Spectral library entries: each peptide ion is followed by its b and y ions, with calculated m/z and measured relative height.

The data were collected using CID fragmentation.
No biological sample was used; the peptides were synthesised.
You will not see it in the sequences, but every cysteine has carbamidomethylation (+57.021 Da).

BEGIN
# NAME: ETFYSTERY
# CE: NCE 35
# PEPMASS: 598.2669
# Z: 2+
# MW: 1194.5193
idx | mass | Int. | assignment
1 | 182.081 | 50 | y_1
2 | 231.098 | 30 | b_2
3 | 338.182 | 140 | y_2
4 | 378.166 | 50 | b_3
5 | 409.688 | 30 | y_6(2+)
6 | 467.225 | 190 | y_3
7 | 483.222 | 150 | y_7(2+)
8 | 507.730 | 130 | b_8(2+)
9 | 541.229 | 80 | b_4
10 | 568.273 | 390 | y_4
11 | 628.261 | 20 | b_5
12 | 655.305 | 999 | y_5
13 | 818.368 | 350 | y_6
14 | 858.352 | 20 | b_7
15 | 965.436 | 190 | y_7
16 | 1014.453 | 70 | b_8
END

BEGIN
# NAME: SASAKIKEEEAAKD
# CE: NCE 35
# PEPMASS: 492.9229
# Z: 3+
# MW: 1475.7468
idx | mass | Int. | assignment
1 | 159.076 | 50 | b_2
2 | 246.108 | 10 | b_3
3 | 262.140 | 30 | y_2
4 | 333.177 | 30 | y_3
5 | 404.214 | 60 | y_4
6 | 408.235 | 30 | b_8(2+)
7 | 445.241 | 20 | b_5
8 | 460.222 | 20 | y_8(2+)
9 | 472.756 | 30 | b_9(2+)
10 | 516.764 | 60 | y_9(2+)
11 | 533.257 | 40 | y_5
12 | 537.277 | 20 | b_10(2+)
13 | 558.325 | 40 | b_6
14 | 572.796 | 40 | b_11(2+)
15 | 580.812 | 120 | y_10(2+)
16 | 608.314 | 100 | b_12(2+)
17 | 616.330 | 170 | y_11(2+)
18 | 659.846 | 999 | y_12(2+)
19 | 662.299 | 50 | y_6
20 | 672.362 | 150 | b_13(2+)
21 | 686.420 | 30 | b_7
22 | 695.365 | 30 | y_13(2+)
23 | 791.342 | 30 | y_7
24 | 919.437 | 20 | y_8
25 | 1032.521 | 10 | y_9
END

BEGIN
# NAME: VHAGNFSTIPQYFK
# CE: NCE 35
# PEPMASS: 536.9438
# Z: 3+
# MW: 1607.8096
idx | mass | Int. | assignment
1 | 341.682 | 192 | y_5(2+)
2 | 357.172 | 58 | b_7(2+)
3 | 398.224 | 96 | y_6(2+)
4 | 407.696 | 38 | b_8(2+)
5 | 448.747 | 38 | y_7(2+)
6 | 464.238 | 500 | b_9(2+)
7 | 492.263 | 19 | y_8(2+)
8 | 576.793 | 19 | b_11(2+)
9 | 626.305 | 38 | b_6
10 | 658.325 | 19 | b_12(2+)
11 | 682.356 | 999 | y_5
12 | 713.337 | 19 | b_7
13 | 731.859 | 58 | b_13(2+)
14 | 795.440 | 38 | y_6
15 | 814.384 | 96 | b_8
16 | 896.488 | 58 | y_7
17 | 927.468 | 58 | b_9
END

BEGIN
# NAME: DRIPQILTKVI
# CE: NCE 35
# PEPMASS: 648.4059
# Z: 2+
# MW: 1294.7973
idx | mass | Int. | assignment
1 | 231.170 | 20 | y_2
2 | 272.135 | 20 | b_2
3 | 343.744 | 20 | y_6(2+)
4 | 359.265 | 30 | y_3
5 | 385.219 | 30 | b_3
6 | 418.753 | 10 | b_7(2+)
7 | 460.313 | 40 | y_4
8 | 469.277 | 40 | b_8(2+)
9 | 533.324 | 30 | b_9(2+)
10 | 573.397 | 370 | y_5
11 | 582.859 | 999 | b_10(2+)
12 | 590.892 | 150 | y_10(2+)
13 | 610.331 | 40 | b_5
14 | 723.415 | 110 | b_6
15 | 836.499 | 260 | b_7
16 | 911.592 | 20 | y_8
17 | 937.547 | 260 | b_8
18 | 1065.641 | 160 | b_9
END

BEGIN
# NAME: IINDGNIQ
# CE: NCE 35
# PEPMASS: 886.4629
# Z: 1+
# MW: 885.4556
idx | mass | Int. | assignment
1 | 341.218 | 20 | b_3
2 | 431.225 | 50 | y_4
3 | 456.245 | 40 | b_4
4 | 513.267 | 50 | b_5
5 | 546.252 | 70 | y_5
6 | 627.310 | 240 | b_6
7 | 660.295 | 250 | y_6
8 | 740.394 | 999 | b_7
END

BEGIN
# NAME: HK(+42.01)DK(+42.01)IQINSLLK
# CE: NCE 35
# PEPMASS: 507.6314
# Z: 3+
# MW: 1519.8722
idx | mass | Int. | assignment
1 | 147.113 | 20 | y_1
2 | 187.144 | 10 | y_3(2+)
3 | 260.197 | 60 | y_2
4 | 297.156 | 340 | b_4(2+)
5 | 308.172 | 20 | b_2
6 | 344.224 | 130 | y_6(2+)
7 | 353.698 | 709 | b_5(2+)
8 | 373.281 | 30 | y_3
9 | 408.253 | 450 | y_7(2+)
10 | 417.727 | 699 | b_6(2+)
11 | 423.199 | 10 | b_3
12 | 460.313 | 160 | y_4
13 | 464.795 | 110 | y_8(2+)
14 | 474.269 | 400 | b_7(2+)
15 | 531.291 | 50 | b_8(2+)
16 | 549.848 | 10 | y_9(2+)
17 | 574.356 | 539 | y_5
18 | 593.304 | 829 | b_4
19 | 631.349 | 190 | b_10(2+)
20 | 687.440 | 999 | y_6
21 | 706.388 | 430 | b_5
22 | 815.499 | 989 | y_7
23 | 834.447 | 190 | b_6
24 | 928.583 | 20 | y_8
END

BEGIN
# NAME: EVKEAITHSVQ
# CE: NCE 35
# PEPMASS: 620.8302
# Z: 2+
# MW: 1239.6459
idx | mass | Int. | assignment
1 | 246.145 | 166 | y_2
2 | 333.177 | 83 | y_3
3 | 442.727 | 83 | y_8(2+)
4 | 470.236 | 333 | y_4
5 | 486.256 | 166 | b_4
6 | 498.261 | 416 | b_9(2+)
7 | 506.775 | 749 | y_9(2+)
8 | 547.796 | 583 | b_10(2+)
9 | 556.309 | 916 | y_10(2+)
10 | 571.283 | 999 | y_5
11 | 670.377 | 250 | b_6
12 | 684.367 | 250 | y_6
13 | 755.405 | 333 | y_7
14 | 771.425 | 83 | b_7
15 | 884.447 | 416 | y_8
16 | 908.484 | 250 | b_8
17 | 995.516 | 166 | b_9
18 | 1012.542 | 83 | y_9
19 | 1094.584 | 583 | b_10
END

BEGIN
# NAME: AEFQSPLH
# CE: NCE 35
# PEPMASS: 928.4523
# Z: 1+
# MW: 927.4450
idx | mass | Int. | assignment
1 | 269.161 | 30 | y_2
2 | 348.155 | 70 | b_3
3 | 366.214 | 999 | y_3
4 | 453.246 | 410 | y_4
5 | 563.246 | 270 | b_5
6 | 581.304 | 120 | y_5
7 | 660.299 | 50 | b_6
8 | 728.373 | 649 | y_6
9 | 773.383 | 390 | b_7
END

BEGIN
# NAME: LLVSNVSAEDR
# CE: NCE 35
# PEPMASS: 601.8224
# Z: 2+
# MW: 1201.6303
idx | mass | Int. | assignment
1 | 175.119 | 20 | y_1
2 | 227.175 | 310 | b_2
3 | 290.146 | 80 | y_2
4 | 326.244 | 140 | b_3
5 | 395.688 | 30 | y_7(2+)
6 | 413.276 | 60 | b_4
7 | 419.188 | 110 | y_3
8 | 439.204 | 20 | y_8(2+)
9 | 488.738 | 320 | y_9(2+)
10 | 490.226 | 210 | y_4
11 | 527.319 | 100 | b_5
12 | 545.280 | 50 | y_10(2+)
13 | 577.258 | 999 | y_5
14 | 626.387 | 330 | b_6
15 | 676.326 | 290 | y_6
16 | 713.419 | 60 | b_7
17 | 784.456 | 40 | b_8
18 | 790.369 | 240 | y_7
19 | 877.401 | 879 | y_8
20 | 913.499 | 60 | b_9
21 | 976.469 | 879 | y_9
22 | 1028.526 | 30 | b_10
23 | 1089.553 | 20 | y_10
END